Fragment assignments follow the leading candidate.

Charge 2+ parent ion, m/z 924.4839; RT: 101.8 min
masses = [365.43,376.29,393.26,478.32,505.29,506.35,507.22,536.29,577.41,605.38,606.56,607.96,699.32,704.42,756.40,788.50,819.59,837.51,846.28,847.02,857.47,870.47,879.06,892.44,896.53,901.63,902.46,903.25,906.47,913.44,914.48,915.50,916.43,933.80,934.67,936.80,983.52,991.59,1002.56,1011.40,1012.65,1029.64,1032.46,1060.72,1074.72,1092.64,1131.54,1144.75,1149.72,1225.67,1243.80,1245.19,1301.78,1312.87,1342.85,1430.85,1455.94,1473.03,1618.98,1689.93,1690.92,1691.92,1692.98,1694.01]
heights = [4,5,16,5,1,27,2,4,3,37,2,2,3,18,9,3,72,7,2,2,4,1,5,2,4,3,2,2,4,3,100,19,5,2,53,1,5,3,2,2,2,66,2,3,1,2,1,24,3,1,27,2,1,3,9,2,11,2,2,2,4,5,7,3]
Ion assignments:
376.29,y1+
536.29,y2+
699.32,y3+
756.40,y4+
857.47,y5+
914.48,y6+
1029.64,y7+
1144.75,y8+
1243.80,y9+
1342.85,y10+
1455.94,y11+
393.26,b1+
506.35,b2+
605.38,b3+
704.42,b4+
819.59,b5+
934.67,b6+
991.59,b7+
1092.64,b8+
1149.72,b9+
1312.87,b10+
896.53,y6-H2O+
365.43,a1+
478.32,a2+
577.41,a3+
906.47,a6+
507.22,b2+ isotope
606.56,b3+ isotope
Suggested sequence: [+229.1629]-YLVVDN[+0.9840]GTGYC[+57.0215]K[+229.1629]
Conf.: 99%
Alternative assignments: nothing close
Modified residues: a TMT 6/10/11-plex tag on the N-terminus, deamidation on N6, carbamidomethylation on C11 and a TMT 6/10/11-plex tag on K12
Chemical formula: C77[13C]8H132N16[15N]2O25S
Monoisotopic mass: 1846.9541 Da
Error: -0.5 ppm
Backbone bonds with an ion: 11 of 11
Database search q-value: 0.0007
Protein match: Actin-related protein 2 (PAPYR_10373, A0ABQ8U604)
Observed mass: 1846.953 Da
Order not fixed by the main ion series: none

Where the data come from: The sample is from Paratrimastix pyriformis. Digest: trypsin. How were the spectra acquired? On Orbitrap Fusion, using CID. Fragment tolerance: 0.5 m/z.